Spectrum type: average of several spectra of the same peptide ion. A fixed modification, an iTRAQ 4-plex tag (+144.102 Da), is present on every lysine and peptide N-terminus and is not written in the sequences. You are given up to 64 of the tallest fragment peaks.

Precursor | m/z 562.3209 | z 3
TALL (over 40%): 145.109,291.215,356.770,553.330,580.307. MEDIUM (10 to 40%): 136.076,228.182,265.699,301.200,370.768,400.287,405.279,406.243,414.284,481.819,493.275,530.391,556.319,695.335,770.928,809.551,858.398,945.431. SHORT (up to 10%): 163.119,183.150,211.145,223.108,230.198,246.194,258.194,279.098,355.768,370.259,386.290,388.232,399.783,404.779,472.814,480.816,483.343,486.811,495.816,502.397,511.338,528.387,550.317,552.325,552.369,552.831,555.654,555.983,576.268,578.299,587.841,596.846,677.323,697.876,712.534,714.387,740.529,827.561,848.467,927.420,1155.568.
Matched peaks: {"y1+ +K": 291.215, "y2+ +D": 406.243, "y3+ +S": 493.275, "y4+ +S": 580.307, "y5+ +D": 695.335, "y6+ +Y": 858.398, "y7+ +S": 945.431, "y9+ +PL": 1155.568, "y10++ +K": 714.387, "b1+ +I": 258.194, "b2+ +K": 530.391, "b2++": 265.699, "b4+ +PL": 740.529, "b4++": 370.768, "b5+ +S": 827.561, "b5++": 414.284, "b6++ +Y": 495.816, "b7++ +D": 553.330, "b8++ +S": 596.846, "b10++ +SD": 697.876, "y2-H2O+": 388.232, "y5-H2O+": 677.323, "y7-H2O+": 927.420, "b5-H2O+": 809.551, "b5-H2O++": 405.279, "b6-H2O++": 486.811, "b8-H2O++": 587.841, "a1+": 230.198, "a2+": 502.397, "a4+": 712.534, "precursor-H2O+++": 556.319, "internal-PL-CO": 183.150, "internal-PL": 211.145, "internal-YD": 279.098, "internal-KP": 370.259, "internal-KPL": 483.343, "internal-PLSYD": 576.268, "immonium Y": 136.076, "tag ion": 145.109}
Rank 1: IKPLSYDSSDK (confident, 99%)
Mods: only the fixed ones; Formula: C67[13C]9H125N16[15N]3O23; Monoisotopic mass: 1683.9409 Da; Bond coverage: 9 of 10; Residues the ladder does not order: P3-L4

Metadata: Sample origin: Plasmodium falciparum. Fragmentation = HCD.